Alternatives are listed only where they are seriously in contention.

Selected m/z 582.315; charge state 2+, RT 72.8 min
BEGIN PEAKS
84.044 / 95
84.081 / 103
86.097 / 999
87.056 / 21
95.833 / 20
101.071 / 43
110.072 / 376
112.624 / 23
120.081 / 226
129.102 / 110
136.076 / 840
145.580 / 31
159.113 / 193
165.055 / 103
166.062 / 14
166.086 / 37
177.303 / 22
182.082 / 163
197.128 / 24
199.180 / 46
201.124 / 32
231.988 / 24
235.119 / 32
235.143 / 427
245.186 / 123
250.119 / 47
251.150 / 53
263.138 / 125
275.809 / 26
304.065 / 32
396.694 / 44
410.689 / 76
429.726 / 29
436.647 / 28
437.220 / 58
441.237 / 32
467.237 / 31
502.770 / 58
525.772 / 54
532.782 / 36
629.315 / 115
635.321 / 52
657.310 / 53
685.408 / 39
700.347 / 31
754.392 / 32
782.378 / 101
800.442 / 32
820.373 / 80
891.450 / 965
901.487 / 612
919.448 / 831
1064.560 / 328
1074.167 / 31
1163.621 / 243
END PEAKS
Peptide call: VYTDRFHLI
Match confidence: near certain
Elemental formula: C55H82N14O14
Matched intensity: 77%
Neutral mass: 1162.615 Da
Peaks accounted for:
mz,ion
86.097,Imm-L/I
891.450,a7
136.076,Imm-Y
919.448,b7
901.487,y7
235.143,a2
110.072,Imm-H
1064.560,y8
1163.621,precursor
120.081,Imm-F
263.138,b2
245.186,y2
782.378,b6
251.150,internal-HL
635.321,b5
685.408,y5
532.782,y8²⁺
800.442,y6
441.237,internal-RFH
754.392,a6

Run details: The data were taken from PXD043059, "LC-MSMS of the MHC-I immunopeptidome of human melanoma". The sample was sourced from Homo sapiens. The sample: extract: MHC class I immunoprecipitated peptides. The peptides were measured without protease digestion. Instrument used: orbitrap.